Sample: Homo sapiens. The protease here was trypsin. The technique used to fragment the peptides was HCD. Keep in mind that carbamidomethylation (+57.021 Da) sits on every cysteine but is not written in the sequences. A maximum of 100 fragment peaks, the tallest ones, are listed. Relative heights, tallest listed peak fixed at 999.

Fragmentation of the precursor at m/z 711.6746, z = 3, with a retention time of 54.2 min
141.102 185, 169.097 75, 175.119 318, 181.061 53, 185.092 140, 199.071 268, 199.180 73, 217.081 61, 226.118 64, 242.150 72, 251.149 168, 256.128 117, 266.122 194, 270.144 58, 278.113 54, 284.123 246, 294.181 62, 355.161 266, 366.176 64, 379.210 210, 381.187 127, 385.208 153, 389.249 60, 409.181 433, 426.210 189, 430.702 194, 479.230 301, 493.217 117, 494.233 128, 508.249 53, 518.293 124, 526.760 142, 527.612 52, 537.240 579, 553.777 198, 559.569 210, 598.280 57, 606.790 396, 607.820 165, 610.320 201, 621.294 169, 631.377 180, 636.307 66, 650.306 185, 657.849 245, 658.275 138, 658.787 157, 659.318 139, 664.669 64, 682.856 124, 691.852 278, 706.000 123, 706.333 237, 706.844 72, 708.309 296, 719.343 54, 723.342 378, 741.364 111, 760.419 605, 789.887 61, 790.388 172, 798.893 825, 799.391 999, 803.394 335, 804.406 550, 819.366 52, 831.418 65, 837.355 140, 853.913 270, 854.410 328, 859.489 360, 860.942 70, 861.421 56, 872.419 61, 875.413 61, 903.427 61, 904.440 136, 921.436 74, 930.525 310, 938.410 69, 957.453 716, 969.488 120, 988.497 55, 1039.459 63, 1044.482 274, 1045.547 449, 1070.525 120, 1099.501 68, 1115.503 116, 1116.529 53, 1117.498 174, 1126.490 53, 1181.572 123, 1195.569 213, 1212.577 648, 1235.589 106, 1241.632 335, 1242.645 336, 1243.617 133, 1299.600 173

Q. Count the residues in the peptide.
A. The peptide is 19 residues long.

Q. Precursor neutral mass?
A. Multiplying (m/z − 1.00728) by 3 gives a neutral mass of 2132.002 Da.

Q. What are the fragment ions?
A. 175.119 y1, 226.118 y3^2, 508.249 y4, 636.307 y5, 723.342 y6, 430.702 y7^2, 957.453 y8, 479.230 y8^2, 1044.482 y9, 1212.577 y11, 606.790 y11^2, 1299.600 y12, 650.306 y12^2, 706.844 y13^2, 798.893 y15^2, 409.181 b3, 537.240 b4, 921.436 b8, 598.280 y11-17^2, 741.364 y14-18^2, 789.887 y15-18^2, 853.913 y16-18^2, 854.410 y16-17^2, 903.427 b8-18, 381.187 a3, 706.000 precursor-17^3, 256.128 int. SPA, 379.210 int. LHQ, 385.208 int. PSLS, 706.333 precursor-17^3 13C, 799.391 y15^2 13C

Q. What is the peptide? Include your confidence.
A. (+43.01)-DLHQPSLSPASPHSQGFER
Assignment confidence: 99%

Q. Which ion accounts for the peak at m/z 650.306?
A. m/z 650.306 is labelled y12^2, which refers to the last 12 residues (SPASPHSQGFER), charge 2+.

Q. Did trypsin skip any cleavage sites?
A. It has none.

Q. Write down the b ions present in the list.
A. b3, b4 and b8.

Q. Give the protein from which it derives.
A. Oxysterol-binding protein-related protein 8 (OSBPL8, Q9BZF1), residues 58 to 76.